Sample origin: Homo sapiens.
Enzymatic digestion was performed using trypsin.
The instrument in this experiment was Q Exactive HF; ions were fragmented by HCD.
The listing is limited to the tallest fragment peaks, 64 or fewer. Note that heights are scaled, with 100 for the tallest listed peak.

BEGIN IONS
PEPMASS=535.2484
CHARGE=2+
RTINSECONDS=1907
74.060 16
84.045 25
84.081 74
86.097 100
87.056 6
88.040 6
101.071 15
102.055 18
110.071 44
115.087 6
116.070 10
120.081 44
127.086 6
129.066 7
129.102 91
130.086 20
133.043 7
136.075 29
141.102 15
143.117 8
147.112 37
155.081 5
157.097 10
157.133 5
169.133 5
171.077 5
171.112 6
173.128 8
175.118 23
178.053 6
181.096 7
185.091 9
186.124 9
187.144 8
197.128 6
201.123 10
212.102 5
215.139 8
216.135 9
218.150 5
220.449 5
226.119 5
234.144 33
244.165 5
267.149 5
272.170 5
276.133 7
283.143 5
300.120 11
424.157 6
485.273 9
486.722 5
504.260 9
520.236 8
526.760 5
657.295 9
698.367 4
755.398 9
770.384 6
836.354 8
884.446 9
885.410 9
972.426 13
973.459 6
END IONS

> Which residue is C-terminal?
The residue is lysine (K).

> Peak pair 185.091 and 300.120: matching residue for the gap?
The peaks are 115.029 apart, matching aspartate (D) with residue mass 115.027.

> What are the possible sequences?
PSDLHNGDSK
Match probability: 0.99

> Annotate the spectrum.
84.081 immonium K-NH3; 86.097 immonium L/I; 87.056 immonium N; 88.040 immonium D; 110.071 immonium H; 129.102 y1-H2O; 130.086 y1-NH3; 147.112 y1; 157.097 a2; 185.091 b2; 216.135 y2-H2O; 234.144 y2; 300.120 b3; 424.157 int HNGD; 486.722 y9^2; 520.236 y5; 657.295 y6; 770.384 y7; 836.354 b8; 885.410 y8; 972.426 y9

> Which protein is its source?
Sulfotransferase 4A1 (SULT4A1, Q9BR01), residues 118 to 127.

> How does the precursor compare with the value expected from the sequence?
The theoretical m/z is 535.2491, which gives an error of -1.3 ppm.

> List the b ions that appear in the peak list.
b2, b3 and b8.